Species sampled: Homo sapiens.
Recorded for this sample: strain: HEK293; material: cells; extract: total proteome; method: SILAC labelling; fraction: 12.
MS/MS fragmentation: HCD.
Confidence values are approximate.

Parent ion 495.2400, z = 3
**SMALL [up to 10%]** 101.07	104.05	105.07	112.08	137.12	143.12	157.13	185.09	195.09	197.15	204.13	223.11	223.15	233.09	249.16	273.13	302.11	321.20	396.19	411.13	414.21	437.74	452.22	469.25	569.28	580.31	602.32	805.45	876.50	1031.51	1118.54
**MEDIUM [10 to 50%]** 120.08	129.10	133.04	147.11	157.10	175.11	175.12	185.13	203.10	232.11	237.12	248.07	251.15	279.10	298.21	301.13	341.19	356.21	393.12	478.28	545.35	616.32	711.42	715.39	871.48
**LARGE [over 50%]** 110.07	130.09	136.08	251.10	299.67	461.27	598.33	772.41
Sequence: TTYSC(+57.02)VGVFQHGK
Match probability: 0.90
Modified residues: carbamidomethylation on C5
Calculated mass: 1482.6925 Da
Precursor error: +3.8 ppm
Backbone bonds with an ion: 11 of 12
Annotated peaks:
ion	m/z
imm(Q)	101.07
imm(H)	110.07
imm(F)	120.08
y1-H2O	129.10
y1-NH3	130.09
imm(C(cam))	133.04
imm(Y)	136.08
y1	147.11
a2	175.11
b2-H2O	185.09
b2	203.10
y2	204.13
y3	341.19
int(YSC(+57.02)-H2O)	393.12
int(YSC(+57.02))	411.13
y4-NH3	452.22
y4	469.25
y5	616.32
y6	715.39
y7	772.41
y8	871.48
y9	1031.51
y10	1118.54